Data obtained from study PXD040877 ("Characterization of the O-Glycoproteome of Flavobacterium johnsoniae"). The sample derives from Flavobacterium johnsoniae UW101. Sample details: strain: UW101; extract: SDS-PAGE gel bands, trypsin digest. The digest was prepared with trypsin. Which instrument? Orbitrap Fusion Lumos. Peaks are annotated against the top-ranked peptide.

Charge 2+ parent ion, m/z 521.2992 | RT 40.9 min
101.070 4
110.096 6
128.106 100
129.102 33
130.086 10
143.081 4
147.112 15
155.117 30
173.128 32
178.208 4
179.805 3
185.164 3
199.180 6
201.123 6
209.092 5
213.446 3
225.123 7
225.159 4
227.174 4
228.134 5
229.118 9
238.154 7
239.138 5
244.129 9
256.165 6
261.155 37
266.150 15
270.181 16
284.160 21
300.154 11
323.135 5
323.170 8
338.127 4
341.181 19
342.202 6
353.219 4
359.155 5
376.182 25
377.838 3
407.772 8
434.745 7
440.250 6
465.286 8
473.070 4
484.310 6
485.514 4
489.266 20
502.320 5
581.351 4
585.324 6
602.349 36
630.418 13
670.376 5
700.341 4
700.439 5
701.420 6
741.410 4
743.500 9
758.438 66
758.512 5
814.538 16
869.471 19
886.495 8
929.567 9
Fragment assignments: a1 at 128.106 | y7 at 758.438 | y2 at 261.155 | y5 at 602.349 | y1-18 at 129.102 | y3 at 376.182 | b2 at 284.160 | y4 at 489.266 | y8-17 at 869.471 | b3 at 341.181 | GVL internal at 270.181 | y1 at 147.112 | b2-18 at 266.150 | y1-17 at 130.086 | y2-17 at 244.129 | LD internal at 229.118 | y8 at 886.495 | b3-18 at 323.170 | y8-18^2 at 434.745 | LL-28 internal at 199.180 | a2 at 256.165 | LD-28 internal at 201.123 | LLD internal at 342.202 | b4 at 440.250 | y5-17 at 585.324 | y6 at 701.420 | y3-17 at 359.155 | LL internal at 227.174 | y7-17 at 741.410 | Q immonium at 101.070
Candidate: (+42.01)-LQGVLLDNK (confidence 0.90)
Molecular formula: C46H80N12O15
Matched intensity: 68%
Protein: 4Fe-4S ferredoxin, iron-sulfur binding domain protein (Fjoh_2539, A5FGW2)
Neutral mass: 1040.584 Da
Stretches of unproven order: none